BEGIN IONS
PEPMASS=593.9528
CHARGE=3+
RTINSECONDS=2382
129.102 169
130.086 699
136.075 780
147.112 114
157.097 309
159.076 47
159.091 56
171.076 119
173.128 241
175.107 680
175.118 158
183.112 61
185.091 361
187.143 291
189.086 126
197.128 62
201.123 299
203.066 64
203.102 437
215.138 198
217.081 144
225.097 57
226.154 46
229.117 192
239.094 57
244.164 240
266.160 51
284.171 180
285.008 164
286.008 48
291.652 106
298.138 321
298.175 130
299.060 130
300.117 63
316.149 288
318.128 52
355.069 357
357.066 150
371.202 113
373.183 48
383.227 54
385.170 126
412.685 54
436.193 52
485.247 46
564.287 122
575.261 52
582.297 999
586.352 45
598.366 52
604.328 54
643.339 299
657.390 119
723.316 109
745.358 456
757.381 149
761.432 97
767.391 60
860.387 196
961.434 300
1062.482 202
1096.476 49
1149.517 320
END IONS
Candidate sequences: {"TTLDSLSTTDYPNSHK": 0.99}
Monoisotopic mass: 1778.8323 Da
Mass error: +2.4 ppm
Matched intensity: 75%
Bond coverage: 11 of 15
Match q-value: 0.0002
Residues the ladder does not order: L3-L6
Fragment annotation: 129.102: y1-H2O, 130.086: y1-NH3, 136.075: imm Y, 147.112: y1, 171.076: int ST-H2O, 173.128: int SL-CO, 175.107: a2, 183.112: int SL-H2O, 185.091: b2-H2O, 187.143: int TL-CO, 189.086: int ST, 197.128: int TL-H2O, 201.123: int SL, 203.066: int DS, 203.102: b2, 215.138: int TL, 217.081: int TD, 225.097: int SH, 229.117: int LD, 266.160: y2-H2O, 284.171: y2, 291.652: y5++, 298.138: int LDS-H2O, 298.175: b3-H2O, 300.117: int TTD-H2O, 316.149: int LDS, 318.128: int TTD, 371.202: y3, 373.183: y6++, 436.193: int PNSH, 485.247: y4, 564.287: y5-H2O, 575.261: y10++, 582.297: y5, 745.358: y6, 860.387: y7, 961.434: y8, 1062.482: y9, 1149.517: y10

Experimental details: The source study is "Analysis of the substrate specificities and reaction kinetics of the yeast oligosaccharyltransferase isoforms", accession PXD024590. Taxonomy: Saccharomyces cerevisiae. Experimental condition: strain: BY4742 derivative; material: purified oligosaccharyltransferase complex; genotype: OST3 complex only (ost6 deletion, OST3 overexpression, OST4-1D4 tag); extract: tryptic peptides, EndoH deglycosylated. For digestion, trypsin was used. Fragmentation was carried out by HCD, with Q Exactive as the instrument.